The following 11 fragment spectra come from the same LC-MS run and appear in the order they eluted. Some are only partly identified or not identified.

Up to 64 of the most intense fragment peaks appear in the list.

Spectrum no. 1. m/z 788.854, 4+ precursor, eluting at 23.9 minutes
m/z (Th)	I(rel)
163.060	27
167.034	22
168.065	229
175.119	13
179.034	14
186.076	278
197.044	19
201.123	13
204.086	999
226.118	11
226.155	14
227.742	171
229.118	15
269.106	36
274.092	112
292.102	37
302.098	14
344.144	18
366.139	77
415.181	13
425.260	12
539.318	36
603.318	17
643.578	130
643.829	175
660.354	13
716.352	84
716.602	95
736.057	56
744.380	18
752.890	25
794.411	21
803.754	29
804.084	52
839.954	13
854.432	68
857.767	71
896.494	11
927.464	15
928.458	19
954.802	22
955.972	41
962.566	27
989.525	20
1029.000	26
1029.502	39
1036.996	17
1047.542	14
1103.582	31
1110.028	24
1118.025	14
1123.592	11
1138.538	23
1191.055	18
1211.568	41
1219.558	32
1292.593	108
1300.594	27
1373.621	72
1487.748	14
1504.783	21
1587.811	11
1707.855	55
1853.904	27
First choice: MHLNGSNVQVLHR, glycosylated (about 1648 Da of glycan, composition uncertain) 0.90
Assignments: 168.065 [oxonium HexNAc-2H2O] | 175.119 [y1+] | 186.076 [oxonium HexNAc-H2O] | 204.086 [oxonium HexNAc] | 269.106 [b2+] | 366.139 [oxonium HexHexNAc] | 425.260 [y3+] | 752.890 [Y0++] | 854.432 [Y1++] | 927.464 [Y1+Fuc++] | 955.972 [Y2++] | 1029.000 [Y2+Fuc++] | 1029.502 [Y2+Fuc++ M+1] | 1036.996 [Y3++] | 1118.025 [Y4++] | 1123.592 [y10+] | 1504.783 [Y0+] | 1707.855 [Y1+] | 1853.904 [Y1+Fuc+]

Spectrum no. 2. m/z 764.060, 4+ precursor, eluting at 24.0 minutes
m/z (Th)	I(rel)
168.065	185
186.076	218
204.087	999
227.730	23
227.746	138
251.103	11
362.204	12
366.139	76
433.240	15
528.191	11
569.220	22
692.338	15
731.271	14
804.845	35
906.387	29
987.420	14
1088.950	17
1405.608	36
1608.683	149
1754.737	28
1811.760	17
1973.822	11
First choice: DYGN[Glycan:HexNAc5Hex3Fuc1]YTC[Carbamidomethyl]VATNK 0.90
PTMs: an N-glycan of composition HexNAc5Hex3Fuc1 on N4 and carbamidomethylation on C7
Theoretical neutral mass: 3052.2112 Da
Share of listed intensity explained: 90%
Backbone bonds with an ion: 3 of 11
Assignments: 168.065 [oxonium HexNAc-2H2O] | 186.076 [oxonium HexNAc-H2O] | 204.087 [oxonium HexNAc] | 251.103 [a2+] | 362.204 [y3+] | 366.139 [oxonium HexHexNAc] | 433.240 [y4+] | 528.191 [oxonium Hex2HexNAc] | 692.338 [y6+] | 804.845 [Y1++] | 906.387 [Y2++] | 987.420 [Y3++] | 1405.608 [Y0+] | 1608.683 [Y1+] | 1754.737 [Y1+Fuc+] | 1811.760 [Y2+] | 1973.822 [Y3+]

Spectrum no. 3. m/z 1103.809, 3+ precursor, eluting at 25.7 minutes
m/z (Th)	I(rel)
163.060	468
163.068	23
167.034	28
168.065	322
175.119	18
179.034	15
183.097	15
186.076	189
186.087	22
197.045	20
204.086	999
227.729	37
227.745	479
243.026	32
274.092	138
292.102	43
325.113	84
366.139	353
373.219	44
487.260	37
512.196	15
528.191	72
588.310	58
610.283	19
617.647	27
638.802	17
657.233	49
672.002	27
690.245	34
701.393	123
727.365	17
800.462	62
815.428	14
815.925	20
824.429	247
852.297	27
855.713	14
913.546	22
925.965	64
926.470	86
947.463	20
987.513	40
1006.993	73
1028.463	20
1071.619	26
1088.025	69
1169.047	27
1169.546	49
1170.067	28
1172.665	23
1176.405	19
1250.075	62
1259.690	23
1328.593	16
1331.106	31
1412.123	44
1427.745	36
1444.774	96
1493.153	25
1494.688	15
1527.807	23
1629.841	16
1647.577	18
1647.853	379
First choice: ANSTGTLVITNPTR, glycosylated (about 1865 Da of glycan, composition uncertain) 0.90
Assignments: 168.065 [oxonium HexNAc-2H2O] | 175.119 [y1+] | 186.076 [oxonium HexNAc-H2O] | 186.087 [b2+] | 204.086 [oxonium HexNAc] | 366.139 [oxonium HexHexNAc] | 373.219 [y3+] | 487.260 [y4+] | 528.191 [oxonium Hex2HexNAc] | 588.310 [y5+] | 617.647 [Y2+++] | 701.393 [y6+] | 727.365 [b8-NH3+] | 800.462 [y7+] | 824.429 [Y1++] | 913.546 [y8+] | 925.965 [Y2++] | 926.470 [Y2++ M+1] | 1006.993 [Y3++] | 1071.619 [y10+] | 1088.025 [Y4++] | 1169.047 [Y5++] | 1169.546 [Y5++ M+1] | 1172.665 [y11+] | 1259.690 [y12+] | 1444.774 [Y0+] | 1647.853 [Y1+]

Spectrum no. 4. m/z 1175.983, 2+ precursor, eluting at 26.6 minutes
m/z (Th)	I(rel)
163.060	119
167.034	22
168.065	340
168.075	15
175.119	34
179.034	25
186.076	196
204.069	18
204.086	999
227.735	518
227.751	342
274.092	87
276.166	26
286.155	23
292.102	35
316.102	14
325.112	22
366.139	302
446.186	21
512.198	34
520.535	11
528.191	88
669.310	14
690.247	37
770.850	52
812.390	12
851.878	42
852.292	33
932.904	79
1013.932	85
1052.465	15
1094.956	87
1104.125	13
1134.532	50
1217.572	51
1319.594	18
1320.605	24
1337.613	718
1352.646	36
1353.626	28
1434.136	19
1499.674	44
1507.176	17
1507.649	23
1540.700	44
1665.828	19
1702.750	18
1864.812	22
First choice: VWC[Carbamidomethyl]LGNETR plus an N-glycan near 1216 Da; its composition is open 0.90
Assignments: 168.065 [oxonium HexNAc-2H2O] | 175.119 [y1+] | 186.076 [oxonium HexNAc-H2O] | 204.086 [oxonium HexNAc] | 276.166 [y2+] | 286.155 [b2+] | 366.139 [oxonium HexHexNAc] | 446.186 [b3+] | 528.191 [oxonium Hex2HexNAc] | 669.310 [Y1++] | 770.850 [Y2++] | 851.878 [Y3++] | 932.904 [Y4++] | 1013.932 [Y5++] | 1134.532 [Y0+] | 1337.613 [Y1+] | 1540.700 [Y2+] | 1702.750 [Y3+] | 1864.812 [Y4+]

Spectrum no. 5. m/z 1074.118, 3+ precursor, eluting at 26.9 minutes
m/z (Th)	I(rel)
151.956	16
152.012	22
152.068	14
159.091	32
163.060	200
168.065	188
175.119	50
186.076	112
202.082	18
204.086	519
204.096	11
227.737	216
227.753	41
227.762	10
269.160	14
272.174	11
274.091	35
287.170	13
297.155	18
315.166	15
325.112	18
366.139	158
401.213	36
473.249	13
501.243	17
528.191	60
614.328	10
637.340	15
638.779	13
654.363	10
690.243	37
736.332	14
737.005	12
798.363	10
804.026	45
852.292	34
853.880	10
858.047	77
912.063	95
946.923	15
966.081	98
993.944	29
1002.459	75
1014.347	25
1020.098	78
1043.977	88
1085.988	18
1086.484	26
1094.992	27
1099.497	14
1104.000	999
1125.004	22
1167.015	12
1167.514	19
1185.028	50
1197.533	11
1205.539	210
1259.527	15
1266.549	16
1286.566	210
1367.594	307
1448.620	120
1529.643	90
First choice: GGSLWLN[Glycan:HexNAc2Hex5]C[Carbamidomethyl]STNC[Carbamidomethyl]PRPER 0.90
PTMs: an N-glycan of composition HexNAc2Hex5 on N7, carbamidomethylation on C8 and carbamidomethylation on C12
Theoretical neutral mass: 3219.3330 Da
Share of listed intensity explained: 74%
Backbone bonds with an ion: 8 of 16
Assignments: 159.091 [immonium W] | 168.065 [oxonium HexNAc-2H2O] | 175.119 [y1+] | 186.076 [oxonium HexNAc-H2O] | 202.082 [b3+] | 204.086 [oxonium HexNAc] | 287.170 [a4+] | 297.155 [b4-H2O+] | 315.166 [b4+] | 366.139 [oxonium HexHexNAc] | 401.213 [y3+] | 473.249 [a5+] | 501.243 [b5+] | 528.191 [oxonium Hex2HexNAc] | 614.328 [b6+] | 637.340 [y5-NH3+] | 638.779 [y10++] | 654.363 [y5+] | 736.332 [Y1+++] | 804.026 [Y2+++] | 858.047 [Y3+++] | 912.063 [Y4+++] | 966.081 [Y5+++] | 1002.459 [Y0++] | 1099.497 [y9-NH3+] | 1104.000 [Y1++] | 1205.539 [Y2++] | 1259.527 [y10-NH3+] | 1286.566 [Y3++] | 1367.594 [Y4++] | 1448.620 [Y5++]

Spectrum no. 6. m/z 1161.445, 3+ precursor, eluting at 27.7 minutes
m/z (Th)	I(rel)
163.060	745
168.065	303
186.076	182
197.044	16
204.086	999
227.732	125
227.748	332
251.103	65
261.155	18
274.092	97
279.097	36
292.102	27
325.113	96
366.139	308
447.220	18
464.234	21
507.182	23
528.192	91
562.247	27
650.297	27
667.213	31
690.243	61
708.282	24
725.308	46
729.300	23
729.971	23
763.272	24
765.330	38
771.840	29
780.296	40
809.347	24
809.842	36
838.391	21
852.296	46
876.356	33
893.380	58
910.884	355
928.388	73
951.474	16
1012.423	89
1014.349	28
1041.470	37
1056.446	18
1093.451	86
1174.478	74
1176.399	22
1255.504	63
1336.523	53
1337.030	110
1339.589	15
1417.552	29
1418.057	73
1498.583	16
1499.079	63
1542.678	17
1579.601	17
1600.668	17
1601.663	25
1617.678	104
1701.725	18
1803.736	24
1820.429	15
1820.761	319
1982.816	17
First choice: DYGGNC[Carbamidomethyl]LIYDADNK with an N-glycan of about 1865 Da, composition not settled 0.90
Assignments: 168.065 [oxonium HexNAc-2H2O] | 186.076 [oxonium HexNAc-H2O] | 204.086 [oxonium HexNAc] | 251.103 [a2+] | 261.155 [y2+] | 279.097 [b2+] | 366.139 [oxonium HexHexNAc] | 447.220 [y4+] | 507.182 [b5+] | 528.192 [oxonium Hex2HexNAc] | 562.247 [y5+] | 667.213 [b6+] | 708.282 [y6-NH3+] | 725.308 [y6+] | 729.300 [Y3+++] | 763.272 [b7-NH3+] | 780.296 [b7+] | 809.347 [Y0++] | 809.842 [Y0++ M+1] | 838.391 [y7+] | 876.356 [b8-NH3+] | 893.380 [b8+] | 910.884 [Y1++] | 951.474 [y8+] | 1012.423 [Y2++] | 1056.446 [b9+] | 1093.451 [Y3++] | 1174.478 [Y4++] | 1255.504 [Y5++] | 1339.589 [y12+] | 1617.678 [Y0+] | 1820.761 [Y1+]

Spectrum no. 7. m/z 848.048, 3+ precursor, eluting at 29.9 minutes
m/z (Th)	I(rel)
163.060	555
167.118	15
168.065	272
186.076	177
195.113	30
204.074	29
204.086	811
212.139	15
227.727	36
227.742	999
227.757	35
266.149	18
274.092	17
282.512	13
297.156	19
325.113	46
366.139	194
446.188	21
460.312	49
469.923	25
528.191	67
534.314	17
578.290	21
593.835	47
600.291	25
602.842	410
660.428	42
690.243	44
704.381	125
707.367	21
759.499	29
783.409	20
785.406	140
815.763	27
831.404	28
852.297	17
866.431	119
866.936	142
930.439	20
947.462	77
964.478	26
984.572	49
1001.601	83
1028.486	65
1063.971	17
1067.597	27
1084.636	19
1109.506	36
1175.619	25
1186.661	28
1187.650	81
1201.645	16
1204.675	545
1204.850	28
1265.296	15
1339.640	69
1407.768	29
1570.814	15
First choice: QN[Glycan:HexNAc2Hex7]VSLSILK 0.90
PTMs: an N-glycan of composition HexNAc2Hex7 on N2
Theoretical neutral mass: 2541.1202 Da
Share of listed intensity explained: 56%
Backbone bonds with an ion: 3 of 8
Assignments: 168.065 [oxonium HexNAc-2H2O] | 186.076 [oxonium HexNAc-H2O] | 204.086 [oxonium HexNAc] | 366.139 [oxonium HexHexNAc] | 460.312 [y4+] | 469.923 [Y2+++] | 528.191 [oxonium Hex2HexNAc] | 602.842 [Y1++] | 660.428 [y6+] | 704.381 [Y2++] | 759.499 [y7+] | 785.406 [Y3++] | 866.431 [Y4++] | 866.936 [Y4++ M+1] | 947.462 [Y5++] | 1001.601 [Y0+] | 1204.675 [Y1+] | 1407.768 [Y2+]

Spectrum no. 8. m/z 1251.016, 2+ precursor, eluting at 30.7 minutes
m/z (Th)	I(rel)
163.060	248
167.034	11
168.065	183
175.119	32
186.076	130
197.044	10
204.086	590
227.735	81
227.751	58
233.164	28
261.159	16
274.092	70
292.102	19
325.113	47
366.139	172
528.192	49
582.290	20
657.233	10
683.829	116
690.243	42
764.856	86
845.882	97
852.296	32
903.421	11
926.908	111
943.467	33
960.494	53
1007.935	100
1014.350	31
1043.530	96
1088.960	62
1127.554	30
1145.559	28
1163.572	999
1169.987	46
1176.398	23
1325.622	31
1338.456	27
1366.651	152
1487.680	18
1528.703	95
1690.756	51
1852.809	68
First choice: FLYNFTR, glycosylated (about 1541 Da of glycan, composition uncertain) 0.90
Assignments: 168.065 [oxonium HexNAc-2H2O] | 175.119 [y1+] | 186.076 [oxonium HexNAc-H2O] | 204.086 [oxonium HexNAc] | 233.164 [a2+] | 261.159 [b2+] | 366.139 [oxonium HexHexNAc] | 528.192 [oxonium Hex2HexNAc] | 582.290 [Y1++] | 683.829 [Y2++] | 764.856 [Y3++] | 845.882 [Y4++] | 926.908 [Y5++] | 960.494 [Y0+] | 1163.572 [Y1+] | 1366.651 [Y2+] | 1528.703 [Y3+] | 1690.756 [Y4+] | 1852.809 [Y5+]

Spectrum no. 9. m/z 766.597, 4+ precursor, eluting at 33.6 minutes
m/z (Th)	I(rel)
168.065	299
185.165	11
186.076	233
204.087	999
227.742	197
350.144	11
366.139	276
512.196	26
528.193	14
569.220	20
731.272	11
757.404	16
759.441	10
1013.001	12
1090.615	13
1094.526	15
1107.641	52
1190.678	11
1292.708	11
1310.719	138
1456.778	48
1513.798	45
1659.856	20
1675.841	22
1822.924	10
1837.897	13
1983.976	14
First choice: no peptide assigned

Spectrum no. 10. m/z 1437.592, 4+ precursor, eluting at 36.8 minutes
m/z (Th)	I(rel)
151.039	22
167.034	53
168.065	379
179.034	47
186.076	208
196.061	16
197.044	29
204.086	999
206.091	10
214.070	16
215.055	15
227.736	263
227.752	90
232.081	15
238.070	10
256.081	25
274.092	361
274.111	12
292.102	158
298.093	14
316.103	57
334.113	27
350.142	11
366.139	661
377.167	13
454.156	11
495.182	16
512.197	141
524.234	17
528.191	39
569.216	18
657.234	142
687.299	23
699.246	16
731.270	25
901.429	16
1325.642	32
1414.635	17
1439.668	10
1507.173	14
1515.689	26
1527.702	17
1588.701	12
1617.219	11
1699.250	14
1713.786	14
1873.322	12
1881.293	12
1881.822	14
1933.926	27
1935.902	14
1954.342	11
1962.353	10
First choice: VDQNDN[Glycan:HexNAc6Hex6Fuc1NeuAc2]TSLQWSNPAQQTLYFDDK isolated at M+1 0.90
PTMs: an N-glycan of composition HexNAc6Hex6Fuc1NeuAc2 on N6
Theoretical neutral mass: 5745.3152 Da
Share of listed intensity explained: 77%
Backbone bonds with an ion: 6 of 23
Assignments: 168.065 [oxonium HexNAc-2H2O] | 186.076 [oxonium HexNAc-H2O] | 204.086 [oxonium HexNAc] | 274.092 [oxonium NeuAc-H2O] | 292.102 [oxonium NeuAc] | 366.139 [oxonium HexHexNAc] | 377.167 [y3+] | 512.197 [oxonium HexHexNAcFuc] | 524.234 [y4+] | 528.191 [oxonium Hex2HexNAc] | 657.234 [oxonium HexHexNAcNeuAc] | 687.299 [y5+] | 901.429 [y7+] | 1325.642 [y11+] | 1439.668 [y12+] | 1515.689 [Y1++] | 1588.701 [Y1+Fuc++] | 1617.219 [Y2++]

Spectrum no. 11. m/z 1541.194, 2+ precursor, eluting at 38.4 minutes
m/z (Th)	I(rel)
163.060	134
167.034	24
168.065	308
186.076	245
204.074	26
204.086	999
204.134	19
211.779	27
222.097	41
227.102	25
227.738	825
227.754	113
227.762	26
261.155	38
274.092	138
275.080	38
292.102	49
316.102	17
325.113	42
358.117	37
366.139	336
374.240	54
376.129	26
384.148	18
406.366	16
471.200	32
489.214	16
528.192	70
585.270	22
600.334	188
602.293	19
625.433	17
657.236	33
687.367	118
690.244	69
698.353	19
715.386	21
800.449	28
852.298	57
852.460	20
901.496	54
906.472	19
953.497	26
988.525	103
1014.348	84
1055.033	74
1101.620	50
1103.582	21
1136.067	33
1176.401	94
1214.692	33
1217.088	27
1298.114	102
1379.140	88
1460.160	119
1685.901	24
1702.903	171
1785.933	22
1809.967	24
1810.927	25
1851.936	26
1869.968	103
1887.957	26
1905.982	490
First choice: NC[Carbamidomethyl]TLLLSTLSPELGGK, glycosylated (about 1378 Da of glycan, composition uncertain) 0.90
Assignments: 168.065 [oxonium HexNAc-2H2O] | 186.076 [oxonium HexNAc-H2O] | 204.086 [oxonium HexNAc] | 204.134 [y2+] | 227.102 [internal PE] | 261.155 [y3+] | 275.080 [b2+] | 358.117 [b3-H2O+] | 366.139 [oxonium HexHexNAc] | 374.240 [y4+] | 376.129 [b3+] | 471.200 [b4-H2O+] | 489.214 [b4+] | 528.192 [oxonium Hex2HexNAc] | 585.270 [b5-NH3+] | 600.334 [y6+] | 602.293 [b5+] | 687.367 [y7+] | 698.353 [b6-NH3+] | 715.386 [b6+] | 800.449 [y8+] | 901.496 [y9+] | 953.497 [Y1++] | 988.525 [y10+] | 1055.033 [Y2++] | 1101.620 [y11+] | 1103.582 [b10+] | 1136.067 [Y3++] | 1214.692 [y12+] | 1217.088 [Y4++] | 1298.114 [Y5++] | 1702.903 [Y0+] | 1905.982 [Y1+]

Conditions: The digest was prepared with trypsin. Fragmentation: HCD.